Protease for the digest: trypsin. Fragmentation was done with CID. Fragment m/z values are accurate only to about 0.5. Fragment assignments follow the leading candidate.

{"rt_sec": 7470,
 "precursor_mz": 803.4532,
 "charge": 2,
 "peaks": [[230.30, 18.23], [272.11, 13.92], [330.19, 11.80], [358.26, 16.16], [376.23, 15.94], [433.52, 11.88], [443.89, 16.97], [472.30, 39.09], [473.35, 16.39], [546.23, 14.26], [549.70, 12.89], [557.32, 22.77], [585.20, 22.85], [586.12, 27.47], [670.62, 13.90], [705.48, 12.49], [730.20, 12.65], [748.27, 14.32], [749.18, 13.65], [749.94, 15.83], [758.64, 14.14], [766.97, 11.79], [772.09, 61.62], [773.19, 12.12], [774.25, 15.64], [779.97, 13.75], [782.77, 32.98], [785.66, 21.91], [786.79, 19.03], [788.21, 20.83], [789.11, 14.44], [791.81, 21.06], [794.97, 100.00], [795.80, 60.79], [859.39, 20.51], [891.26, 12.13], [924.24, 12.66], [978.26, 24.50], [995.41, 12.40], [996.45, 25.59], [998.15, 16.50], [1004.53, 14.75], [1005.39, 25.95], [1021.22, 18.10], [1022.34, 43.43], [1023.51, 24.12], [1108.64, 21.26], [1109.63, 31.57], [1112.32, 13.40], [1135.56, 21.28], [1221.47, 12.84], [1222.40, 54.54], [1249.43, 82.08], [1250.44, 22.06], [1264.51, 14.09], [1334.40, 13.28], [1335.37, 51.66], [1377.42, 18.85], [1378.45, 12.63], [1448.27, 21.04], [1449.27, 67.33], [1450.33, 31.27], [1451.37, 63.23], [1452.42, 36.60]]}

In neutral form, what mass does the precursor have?
It comes to 1604.892 Da, via (m/z − 1.00728) × 2.

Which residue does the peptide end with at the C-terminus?
R, that is, arginine.

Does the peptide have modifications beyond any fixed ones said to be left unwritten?
Yes: a TMT 6/10/11-plex tag on the N-terminus and carbamidomethylation on C5.

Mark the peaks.
472.30: b2+; 585.20: b3+; 557.32: a3+; 1108.64: b7+; 473.35: b2+ M+1; 358.26: b1+; 1004.53: y8-NH3+; 748.27: b4+; 272.11: y2+; 995.41: b6+; 330.19: a1+

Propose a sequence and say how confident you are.
- [+229.1629]-QNIYC[+57.0215]SLIIPR (0.99)

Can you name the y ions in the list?
y2.

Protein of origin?
Coiled-coil domain-containing protein 127 (Ccdc127, Q3TC33, Mus musculus), residues 170 to 180.

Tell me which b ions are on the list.
b1, b2, b3, b4, b6 and b7.